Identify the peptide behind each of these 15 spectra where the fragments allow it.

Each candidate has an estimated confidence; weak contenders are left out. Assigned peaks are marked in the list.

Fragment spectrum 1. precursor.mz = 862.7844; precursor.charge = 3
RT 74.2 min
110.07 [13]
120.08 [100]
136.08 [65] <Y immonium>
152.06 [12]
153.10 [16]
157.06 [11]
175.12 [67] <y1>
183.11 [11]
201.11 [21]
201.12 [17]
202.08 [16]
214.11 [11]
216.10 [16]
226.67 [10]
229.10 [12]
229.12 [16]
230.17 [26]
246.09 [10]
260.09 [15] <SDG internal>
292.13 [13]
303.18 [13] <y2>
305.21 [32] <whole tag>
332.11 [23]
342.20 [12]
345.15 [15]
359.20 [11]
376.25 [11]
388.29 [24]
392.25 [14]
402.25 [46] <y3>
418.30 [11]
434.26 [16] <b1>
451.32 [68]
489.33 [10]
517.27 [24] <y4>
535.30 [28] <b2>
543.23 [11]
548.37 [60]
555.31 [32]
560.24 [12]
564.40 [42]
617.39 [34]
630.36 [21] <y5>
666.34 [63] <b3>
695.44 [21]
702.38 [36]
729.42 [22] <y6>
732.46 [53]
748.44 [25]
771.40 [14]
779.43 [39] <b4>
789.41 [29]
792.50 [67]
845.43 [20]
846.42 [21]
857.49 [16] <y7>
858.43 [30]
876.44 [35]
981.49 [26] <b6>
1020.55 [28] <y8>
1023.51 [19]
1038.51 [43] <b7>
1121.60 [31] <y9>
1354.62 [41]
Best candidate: [+304.2071]-ETMLSDGLNSLTYQVLDVQR (high)

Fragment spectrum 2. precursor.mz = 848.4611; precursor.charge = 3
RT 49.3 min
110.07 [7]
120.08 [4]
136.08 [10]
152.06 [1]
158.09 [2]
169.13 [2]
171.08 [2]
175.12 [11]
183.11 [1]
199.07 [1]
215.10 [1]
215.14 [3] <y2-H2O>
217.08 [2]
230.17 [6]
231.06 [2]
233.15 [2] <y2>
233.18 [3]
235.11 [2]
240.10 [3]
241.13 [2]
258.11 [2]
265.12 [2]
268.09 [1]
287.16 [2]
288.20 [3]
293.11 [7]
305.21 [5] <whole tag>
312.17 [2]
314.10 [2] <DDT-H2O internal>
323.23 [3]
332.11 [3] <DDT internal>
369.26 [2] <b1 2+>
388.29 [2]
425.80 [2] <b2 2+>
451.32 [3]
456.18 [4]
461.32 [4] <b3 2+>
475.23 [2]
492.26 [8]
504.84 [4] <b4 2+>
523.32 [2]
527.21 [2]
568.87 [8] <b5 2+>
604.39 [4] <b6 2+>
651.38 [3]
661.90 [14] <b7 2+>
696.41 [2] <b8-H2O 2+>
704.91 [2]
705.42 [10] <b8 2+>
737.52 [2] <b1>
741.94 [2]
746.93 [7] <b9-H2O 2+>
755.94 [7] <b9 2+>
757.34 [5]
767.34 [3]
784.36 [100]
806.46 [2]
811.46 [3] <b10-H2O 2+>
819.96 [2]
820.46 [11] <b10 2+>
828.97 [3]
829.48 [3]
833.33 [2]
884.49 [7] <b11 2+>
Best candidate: [+304.2071]-K[+304.2071]LASQADSTEQVDDTILT (high)

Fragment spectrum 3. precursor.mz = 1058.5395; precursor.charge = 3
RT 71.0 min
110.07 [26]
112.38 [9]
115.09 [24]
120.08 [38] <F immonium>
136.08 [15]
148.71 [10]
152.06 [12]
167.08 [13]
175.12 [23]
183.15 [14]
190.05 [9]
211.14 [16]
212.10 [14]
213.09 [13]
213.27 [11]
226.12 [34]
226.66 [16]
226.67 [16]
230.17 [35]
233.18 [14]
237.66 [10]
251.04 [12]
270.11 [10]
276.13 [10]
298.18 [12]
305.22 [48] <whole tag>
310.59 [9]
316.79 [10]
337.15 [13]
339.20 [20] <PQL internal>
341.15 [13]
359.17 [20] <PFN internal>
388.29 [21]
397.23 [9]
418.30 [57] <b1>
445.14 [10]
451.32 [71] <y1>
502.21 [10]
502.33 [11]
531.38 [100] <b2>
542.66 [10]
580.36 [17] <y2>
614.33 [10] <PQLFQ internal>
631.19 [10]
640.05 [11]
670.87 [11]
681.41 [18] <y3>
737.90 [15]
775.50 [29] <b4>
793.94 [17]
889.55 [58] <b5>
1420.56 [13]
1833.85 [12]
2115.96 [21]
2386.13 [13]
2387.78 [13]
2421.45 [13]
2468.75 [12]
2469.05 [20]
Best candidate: [+304.2071]-LLPFNPQLFQNNCGETEQDTEK[+304.2071] (fairly high)

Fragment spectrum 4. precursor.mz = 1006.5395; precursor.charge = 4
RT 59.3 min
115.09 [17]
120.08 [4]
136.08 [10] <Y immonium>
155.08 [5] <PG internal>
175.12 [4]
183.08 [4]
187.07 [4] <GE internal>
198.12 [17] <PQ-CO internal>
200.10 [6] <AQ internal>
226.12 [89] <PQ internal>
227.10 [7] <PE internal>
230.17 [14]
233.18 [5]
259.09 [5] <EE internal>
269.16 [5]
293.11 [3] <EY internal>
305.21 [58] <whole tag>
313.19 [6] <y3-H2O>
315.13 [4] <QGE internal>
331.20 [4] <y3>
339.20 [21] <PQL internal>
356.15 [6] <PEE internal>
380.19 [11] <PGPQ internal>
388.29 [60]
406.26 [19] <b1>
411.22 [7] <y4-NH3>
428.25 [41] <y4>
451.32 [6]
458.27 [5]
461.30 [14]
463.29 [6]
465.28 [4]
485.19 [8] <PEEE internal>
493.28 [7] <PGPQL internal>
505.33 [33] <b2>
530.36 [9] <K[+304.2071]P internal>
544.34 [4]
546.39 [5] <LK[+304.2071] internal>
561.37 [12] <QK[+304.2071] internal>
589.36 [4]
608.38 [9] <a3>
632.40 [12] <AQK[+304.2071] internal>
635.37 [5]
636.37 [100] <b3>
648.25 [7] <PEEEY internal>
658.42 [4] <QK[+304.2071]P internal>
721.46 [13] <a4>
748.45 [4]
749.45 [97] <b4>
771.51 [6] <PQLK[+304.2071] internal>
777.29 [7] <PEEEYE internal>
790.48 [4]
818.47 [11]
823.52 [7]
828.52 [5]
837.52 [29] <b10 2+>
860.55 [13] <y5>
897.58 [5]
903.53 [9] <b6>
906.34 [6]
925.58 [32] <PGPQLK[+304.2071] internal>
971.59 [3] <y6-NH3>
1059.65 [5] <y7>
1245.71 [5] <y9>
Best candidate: [+304.2071]-TVMIPGPQLK[+304.2071]PEEEYEEAQGEAQK[+304.2071]PQLA (fairly high)

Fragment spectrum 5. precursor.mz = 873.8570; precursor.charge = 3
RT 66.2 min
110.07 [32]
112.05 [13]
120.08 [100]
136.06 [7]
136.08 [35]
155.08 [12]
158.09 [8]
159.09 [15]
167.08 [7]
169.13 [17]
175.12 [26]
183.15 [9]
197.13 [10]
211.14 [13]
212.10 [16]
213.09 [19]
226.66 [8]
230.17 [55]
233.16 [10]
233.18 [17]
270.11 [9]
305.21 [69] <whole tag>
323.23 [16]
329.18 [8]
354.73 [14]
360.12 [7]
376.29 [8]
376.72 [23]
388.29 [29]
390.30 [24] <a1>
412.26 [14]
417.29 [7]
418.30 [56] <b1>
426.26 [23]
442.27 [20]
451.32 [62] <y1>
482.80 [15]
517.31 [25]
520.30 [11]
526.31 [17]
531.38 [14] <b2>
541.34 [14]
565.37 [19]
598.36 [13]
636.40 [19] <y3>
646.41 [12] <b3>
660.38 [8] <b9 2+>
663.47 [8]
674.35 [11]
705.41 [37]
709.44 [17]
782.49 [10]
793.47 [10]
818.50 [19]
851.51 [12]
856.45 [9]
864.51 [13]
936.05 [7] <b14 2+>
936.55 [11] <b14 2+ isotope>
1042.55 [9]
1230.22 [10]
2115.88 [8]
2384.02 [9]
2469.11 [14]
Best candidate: [+304.2071]-IIDTSLTRDPLVIELGQK[+304.2071] (fairly high)

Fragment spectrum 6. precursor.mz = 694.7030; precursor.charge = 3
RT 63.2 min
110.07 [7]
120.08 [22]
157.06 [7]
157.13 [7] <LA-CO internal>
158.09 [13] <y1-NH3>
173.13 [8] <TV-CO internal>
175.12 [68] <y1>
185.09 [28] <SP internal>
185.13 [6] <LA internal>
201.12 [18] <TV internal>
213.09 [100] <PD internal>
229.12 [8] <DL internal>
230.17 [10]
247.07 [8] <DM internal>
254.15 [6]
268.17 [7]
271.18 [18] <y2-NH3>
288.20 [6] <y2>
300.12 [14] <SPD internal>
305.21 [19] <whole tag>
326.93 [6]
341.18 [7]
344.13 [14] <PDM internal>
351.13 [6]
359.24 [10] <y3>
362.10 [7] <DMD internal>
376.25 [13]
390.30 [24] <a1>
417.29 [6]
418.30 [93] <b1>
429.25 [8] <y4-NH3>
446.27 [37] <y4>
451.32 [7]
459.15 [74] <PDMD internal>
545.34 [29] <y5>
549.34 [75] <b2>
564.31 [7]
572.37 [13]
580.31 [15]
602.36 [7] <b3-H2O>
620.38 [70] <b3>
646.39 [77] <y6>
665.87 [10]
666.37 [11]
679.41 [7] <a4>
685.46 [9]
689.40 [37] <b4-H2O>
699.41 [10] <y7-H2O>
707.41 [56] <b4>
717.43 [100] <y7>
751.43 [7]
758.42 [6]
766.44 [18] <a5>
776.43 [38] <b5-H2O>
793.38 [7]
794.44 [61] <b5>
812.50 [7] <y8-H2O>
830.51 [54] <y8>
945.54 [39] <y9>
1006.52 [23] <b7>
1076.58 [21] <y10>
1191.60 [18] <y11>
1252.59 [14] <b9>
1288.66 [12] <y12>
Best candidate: [+304.2071]-IMASSPDMDLATVSALR (high)

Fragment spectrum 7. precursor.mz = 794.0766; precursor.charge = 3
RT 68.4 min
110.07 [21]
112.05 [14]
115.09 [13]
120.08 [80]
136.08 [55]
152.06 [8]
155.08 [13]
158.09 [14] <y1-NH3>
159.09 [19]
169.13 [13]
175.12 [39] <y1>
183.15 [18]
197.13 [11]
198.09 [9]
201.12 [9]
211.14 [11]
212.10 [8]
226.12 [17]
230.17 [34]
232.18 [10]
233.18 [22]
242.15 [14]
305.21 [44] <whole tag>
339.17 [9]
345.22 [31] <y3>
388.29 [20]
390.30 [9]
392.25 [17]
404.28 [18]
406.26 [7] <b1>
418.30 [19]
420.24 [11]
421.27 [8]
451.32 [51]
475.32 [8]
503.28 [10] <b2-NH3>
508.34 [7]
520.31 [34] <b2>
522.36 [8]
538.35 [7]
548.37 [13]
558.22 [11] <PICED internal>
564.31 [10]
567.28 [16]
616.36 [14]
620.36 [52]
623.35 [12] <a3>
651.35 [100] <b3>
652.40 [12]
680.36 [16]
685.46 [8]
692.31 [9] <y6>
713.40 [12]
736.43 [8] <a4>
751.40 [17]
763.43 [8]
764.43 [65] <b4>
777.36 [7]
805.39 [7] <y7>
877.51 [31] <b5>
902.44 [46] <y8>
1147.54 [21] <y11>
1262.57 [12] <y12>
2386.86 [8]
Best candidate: [+304.2071]-TNMLLQLDGSTPICEDIGR (high)

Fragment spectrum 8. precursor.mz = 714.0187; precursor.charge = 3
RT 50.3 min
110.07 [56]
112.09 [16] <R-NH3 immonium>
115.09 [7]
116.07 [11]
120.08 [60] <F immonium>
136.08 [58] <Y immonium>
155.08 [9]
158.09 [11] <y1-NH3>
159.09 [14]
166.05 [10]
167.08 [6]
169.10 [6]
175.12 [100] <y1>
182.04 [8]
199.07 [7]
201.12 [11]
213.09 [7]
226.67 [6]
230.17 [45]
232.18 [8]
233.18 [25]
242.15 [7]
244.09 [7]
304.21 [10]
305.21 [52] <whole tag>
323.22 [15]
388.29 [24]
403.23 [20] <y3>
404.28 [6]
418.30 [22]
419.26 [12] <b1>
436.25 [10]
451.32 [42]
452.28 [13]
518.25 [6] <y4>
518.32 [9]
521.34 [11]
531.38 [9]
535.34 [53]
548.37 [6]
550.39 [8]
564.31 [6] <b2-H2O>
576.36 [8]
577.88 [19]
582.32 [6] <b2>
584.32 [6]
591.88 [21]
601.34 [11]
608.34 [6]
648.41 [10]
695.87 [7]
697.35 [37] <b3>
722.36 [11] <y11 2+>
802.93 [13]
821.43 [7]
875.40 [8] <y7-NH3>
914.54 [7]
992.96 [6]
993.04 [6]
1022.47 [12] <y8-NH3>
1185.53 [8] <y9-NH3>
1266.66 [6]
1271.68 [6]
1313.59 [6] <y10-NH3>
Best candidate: [+304.2071]-NYDIQYFSMRDIDR (fairly high)

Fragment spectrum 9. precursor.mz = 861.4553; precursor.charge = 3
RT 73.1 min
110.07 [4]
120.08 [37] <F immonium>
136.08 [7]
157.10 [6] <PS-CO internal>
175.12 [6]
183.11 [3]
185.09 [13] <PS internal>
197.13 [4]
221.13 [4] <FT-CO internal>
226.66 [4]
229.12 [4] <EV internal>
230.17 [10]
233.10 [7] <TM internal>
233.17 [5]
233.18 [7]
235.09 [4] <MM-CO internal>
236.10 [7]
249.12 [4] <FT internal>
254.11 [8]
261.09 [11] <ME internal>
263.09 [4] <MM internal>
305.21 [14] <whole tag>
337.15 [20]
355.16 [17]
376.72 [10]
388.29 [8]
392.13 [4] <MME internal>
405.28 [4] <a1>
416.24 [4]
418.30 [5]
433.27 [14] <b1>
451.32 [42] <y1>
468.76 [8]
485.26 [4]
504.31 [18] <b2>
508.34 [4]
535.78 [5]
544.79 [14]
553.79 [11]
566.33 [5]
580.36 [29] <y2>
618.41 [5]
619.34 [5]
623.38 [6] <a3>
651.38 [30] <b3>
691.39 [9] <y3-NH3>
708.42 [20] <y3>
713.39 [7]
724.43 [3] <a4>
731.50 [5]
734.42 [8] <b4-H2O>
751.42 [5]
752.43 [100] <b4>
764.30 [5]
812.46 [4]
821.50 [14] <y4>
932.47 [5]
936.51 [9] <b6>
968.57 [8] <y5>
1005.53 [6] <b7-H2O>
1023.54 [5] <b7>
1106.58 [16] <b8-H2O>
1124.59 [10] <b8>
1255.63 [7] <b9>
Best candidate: [+304.2071]-QAFTPSSTMMEVFLQEK[+304.2071] (high)

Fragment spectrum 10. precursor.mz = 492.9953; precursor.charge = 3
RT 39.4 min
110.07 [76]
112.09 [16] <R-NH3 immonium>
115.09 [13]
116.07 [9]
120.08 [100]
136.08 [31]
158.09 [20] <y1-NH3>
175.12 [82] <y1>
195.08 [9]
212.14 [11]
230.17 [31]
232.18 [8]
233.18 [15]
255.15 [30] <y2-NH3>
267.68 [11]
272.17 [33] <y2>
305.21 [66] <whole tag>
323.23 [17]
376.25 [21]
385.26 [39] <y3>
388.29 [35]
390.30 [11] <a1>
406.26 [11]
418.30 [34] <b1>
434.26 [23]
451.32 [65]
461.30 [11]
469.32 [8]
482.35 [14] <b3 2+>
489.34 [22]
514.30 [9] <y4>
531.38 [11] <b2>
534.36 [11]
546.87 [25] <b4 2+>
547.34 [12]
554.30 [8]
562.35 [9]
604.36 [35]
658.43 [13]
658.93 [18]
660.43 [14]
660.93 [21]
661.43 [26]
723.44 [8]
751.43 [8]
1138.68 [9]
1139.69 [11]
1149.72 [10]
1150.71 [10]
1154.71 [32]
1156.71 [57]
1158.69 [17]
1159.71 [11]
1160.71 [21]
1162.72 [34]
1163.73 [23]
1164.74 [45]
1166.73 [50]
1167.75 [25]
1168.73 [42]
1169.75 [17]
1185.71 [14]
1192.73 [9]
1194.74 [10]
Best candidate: [+304.2071]-LLK[+304.2071]ELPR (high)

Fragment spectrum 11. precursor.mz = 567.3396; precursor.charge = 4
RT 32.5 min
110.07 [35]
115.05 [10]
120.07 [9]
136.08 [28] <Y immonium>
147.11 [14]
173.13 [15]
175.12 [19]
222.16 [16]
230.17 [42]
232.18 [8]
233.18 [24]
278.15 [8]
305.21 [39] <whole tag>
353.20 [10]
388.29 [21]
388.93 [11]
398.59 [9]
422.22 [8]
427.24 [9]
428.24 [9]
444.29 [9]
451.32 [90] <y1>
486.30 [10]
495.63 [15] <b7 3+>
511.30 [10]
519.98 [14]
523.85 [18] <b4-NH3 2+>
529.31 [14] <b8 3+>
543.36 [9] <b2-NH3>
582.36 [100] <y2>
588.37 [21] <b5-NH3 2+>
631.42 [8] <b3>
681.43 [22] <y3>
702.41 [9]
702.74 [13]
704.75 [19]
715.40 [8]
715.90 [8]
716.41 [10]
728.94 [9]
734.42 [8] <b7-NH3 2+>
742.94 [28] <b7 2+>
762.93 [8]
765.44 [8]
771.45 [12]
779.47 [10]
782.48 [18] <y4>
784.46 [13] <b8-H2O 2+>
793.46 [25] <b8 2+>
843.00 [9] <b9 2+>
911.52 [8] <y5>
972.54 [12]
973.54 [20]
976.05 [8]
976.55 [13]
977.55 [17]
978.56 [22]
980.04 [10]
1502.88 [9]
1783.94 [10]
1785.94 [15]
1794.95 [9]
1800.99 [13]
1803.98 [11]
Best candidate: [+304.2071]-RVAK[+304.2071]EYETVMK[+304.2071] (high)

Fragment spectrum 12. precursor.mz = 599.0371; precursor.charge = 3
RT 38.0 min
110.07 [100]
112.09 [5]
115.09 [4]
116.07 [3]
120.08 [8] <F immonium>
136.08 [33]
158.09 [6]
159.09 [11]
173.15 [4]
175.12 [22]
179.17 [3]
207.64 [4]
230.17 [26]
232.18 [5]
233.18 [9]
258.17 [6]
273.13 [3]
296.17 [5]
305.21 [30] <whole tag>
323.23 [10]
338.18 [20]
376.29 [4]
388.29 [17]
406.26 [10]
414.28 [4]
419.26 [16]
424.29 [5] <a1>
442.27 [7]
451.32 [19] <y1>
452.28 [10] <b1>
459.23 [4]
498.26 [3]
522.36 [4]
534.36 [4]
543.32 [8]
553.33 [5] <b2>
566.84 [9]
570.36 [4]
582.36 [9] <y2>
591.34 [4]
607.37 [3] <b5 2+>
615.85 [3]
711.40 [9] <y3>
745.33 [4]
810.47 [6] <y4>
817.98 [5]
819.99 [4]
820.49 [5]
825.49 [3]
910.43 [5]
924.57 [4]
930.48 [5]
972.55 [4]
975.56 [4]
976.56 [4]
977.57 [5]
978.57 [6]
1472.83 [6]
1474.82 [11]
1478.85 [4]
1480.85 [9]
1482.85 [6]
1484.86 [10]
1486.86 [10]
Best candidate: [+304.2071]-FTK[+304.2071]VEMK[+304.2071] (fairly high)

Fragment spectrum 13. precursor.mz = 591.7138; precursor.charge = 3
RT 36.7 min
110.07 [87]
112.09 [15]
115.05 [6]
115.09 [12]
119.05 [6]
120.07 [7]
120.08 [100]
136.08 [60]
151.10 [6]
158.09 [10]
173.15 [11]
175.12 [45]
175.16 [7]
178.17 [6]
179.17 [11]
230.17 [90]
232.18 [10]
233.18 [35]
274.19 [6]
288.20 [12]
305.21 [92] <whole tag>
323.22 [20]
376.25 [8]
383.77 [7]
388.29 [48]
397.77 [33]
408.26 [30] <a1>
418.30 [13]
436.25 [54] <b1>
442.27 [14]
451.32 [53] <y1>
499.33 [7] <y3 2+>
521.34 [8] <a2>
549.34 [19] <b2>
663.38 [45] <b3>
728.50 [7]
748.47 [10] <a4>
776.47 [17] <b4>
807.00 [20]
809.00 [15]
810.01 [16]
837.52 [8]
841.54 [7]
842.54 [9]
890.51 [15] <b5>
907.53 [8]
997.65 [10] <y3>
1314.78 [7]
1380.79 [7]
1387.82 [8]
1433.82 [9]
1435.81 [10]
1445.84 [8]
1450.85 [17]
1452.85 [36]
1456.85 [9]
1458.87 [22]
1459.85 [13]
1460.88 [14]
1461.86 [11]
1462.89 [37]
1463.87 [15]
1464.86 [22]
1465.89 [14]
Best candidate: [+304.2071]-MLNINK[+304.2071]K[+304.2071] (high)

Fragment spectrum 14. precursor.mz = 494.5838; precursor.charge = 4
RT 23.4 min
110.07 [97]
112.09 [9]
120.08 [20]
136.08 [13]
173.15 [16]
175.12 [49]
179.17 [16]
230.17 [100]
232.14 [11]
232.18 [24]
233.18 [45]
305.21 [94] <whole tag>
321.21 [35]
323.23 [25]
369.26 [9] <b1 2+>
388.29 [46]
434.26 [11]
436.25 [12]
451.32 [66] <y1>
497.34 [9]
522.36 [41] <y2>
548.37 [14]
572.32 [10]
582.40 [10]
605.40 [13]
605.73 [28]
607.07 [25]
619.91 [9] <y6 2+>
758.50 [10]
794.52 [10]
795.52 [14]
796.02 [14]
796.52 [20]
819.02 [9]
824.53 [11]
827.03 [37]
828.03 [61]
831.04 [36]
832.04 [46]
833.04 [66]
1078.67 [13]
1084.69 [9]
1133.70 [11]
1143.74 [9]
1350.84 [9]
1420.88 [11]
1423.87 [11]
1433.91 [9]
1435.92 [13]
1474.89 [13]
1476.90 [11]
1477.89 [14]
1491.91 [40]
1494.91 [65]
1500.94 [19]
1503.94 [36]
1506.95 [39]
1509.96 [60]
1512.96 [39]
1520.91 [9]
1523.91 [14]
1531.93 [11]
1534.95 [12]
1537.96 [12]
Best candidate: [+304.2071]-K[+304.2071]GNLK[+304.2071]AK[+304.2071] (fairly high)

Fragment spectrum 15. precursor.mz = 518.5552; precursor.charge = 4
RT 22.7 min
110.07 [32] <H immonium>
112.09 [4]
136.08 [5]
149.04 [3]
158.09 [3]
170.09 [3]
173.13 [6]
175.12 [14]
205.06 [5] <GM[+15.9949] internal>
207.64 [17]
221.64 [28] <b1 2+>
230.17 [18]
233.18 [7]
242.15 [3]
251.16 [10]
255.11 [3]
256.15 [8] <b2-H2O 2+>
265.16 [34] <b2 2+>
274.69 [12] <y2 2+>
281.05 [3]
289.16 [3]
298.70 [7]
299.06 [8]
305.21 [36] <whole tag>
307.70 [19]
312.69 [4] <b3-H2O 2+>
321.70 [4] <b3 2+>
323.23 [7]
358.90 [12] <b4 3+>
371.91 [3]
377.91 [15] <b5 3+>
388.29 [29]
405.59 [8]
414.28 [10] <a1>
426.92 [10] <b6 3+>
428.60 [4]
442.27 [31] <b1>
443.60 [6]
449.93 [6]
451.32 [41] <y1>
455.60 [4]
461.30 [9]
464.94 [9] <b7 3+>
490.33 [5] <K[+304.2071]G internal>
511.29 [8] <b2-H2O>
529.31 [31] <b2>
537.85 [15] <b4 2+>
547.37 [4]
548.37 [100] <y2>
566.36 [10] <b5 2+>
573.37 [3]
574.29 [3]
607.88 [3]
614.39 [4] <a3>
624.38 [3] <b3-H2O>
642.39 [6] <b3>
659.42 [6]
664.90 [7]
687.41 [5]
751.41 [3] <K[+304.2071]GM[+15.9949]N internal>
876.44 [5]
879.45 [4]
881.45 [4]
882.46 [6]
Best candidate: [+304.2071]-HSIK[+304.2071]GM[+15.9949]NMPK[+304.2071] (low) / [+304.2071]-HSIK[+304.2071]GMNM[+15.9949]PK[+304.2071] (very low)
The fragments leave the site open.

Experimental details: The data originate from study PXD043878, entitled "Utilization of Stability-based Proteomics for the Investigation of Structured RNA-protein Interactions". The sample was sourced from Homo sapiens. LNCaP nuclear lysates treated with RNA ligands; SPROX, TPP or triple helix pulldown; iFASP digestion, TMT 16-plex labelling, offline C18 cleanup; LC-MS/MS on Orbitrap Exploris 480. Protease used: trypsin. Data were collected with HCD fragmentation on Orbitrap Exploris 480.